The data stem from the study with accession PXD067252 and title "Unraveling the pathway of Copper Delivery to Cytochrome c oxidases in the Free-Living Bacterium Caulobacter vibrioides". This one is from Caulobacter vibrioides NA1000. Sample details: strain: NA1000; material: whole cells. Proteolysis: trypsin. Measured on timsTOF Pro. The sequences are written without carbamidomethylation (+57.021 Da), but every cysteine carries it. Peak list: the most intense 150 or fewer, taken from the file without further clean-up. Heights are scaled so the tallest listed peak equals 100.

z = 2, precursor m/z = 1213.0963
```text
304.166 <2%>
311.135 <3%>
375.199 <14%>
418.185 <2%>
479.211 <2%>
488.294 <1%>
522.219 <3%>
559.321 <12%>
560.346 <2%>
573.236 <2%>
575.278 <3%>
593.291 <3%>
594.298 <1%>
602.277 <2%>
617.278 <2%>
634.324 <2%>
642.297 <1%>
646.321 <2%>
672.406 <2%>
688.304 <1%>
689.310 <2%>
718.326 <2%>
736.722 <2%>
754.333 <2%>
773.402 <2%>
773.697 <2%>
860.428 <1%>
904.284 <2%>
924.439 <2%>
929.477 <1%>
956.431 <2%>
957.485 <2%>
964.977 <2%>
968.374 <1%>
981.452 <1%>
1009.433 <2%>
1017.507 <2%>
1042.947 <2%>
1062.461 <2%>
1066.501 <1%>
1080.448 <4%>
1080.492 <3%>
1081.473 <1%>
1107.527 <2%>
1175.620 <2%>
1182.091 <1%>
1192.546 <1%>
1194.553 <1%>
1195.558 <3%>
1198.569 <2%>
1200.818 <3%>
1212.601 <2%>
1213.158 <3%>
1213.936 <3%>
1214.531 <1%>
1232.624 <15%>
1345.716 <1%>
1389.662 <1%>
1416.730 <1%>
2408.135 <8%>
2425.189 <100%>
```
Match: SSFASLCQQALGPQDYLAIAER 90%
Mods: only the fixed ones
Formula: C105H165N29O35S
Matched intensity: 65%
Backbone bonds with an ion: 9 of 21
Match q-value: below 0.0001
Taxon: Caulobacter vibrioides
Peak labels: 304.166 y2, 375.199 y3, 559.321 y5, 672.406 y6, 1175.620 y10, 1232.624 y11, 1345.716 y12, 1416.730 y13, 593.291 b6, 1009.433 b9, 1080.492 b10, 964.977 y17-NH3^2, 575.278 b6-H2O, 1062.461 b10-H2O, 981.452 a9, 2425.189 prec, 594.298 b6 isotope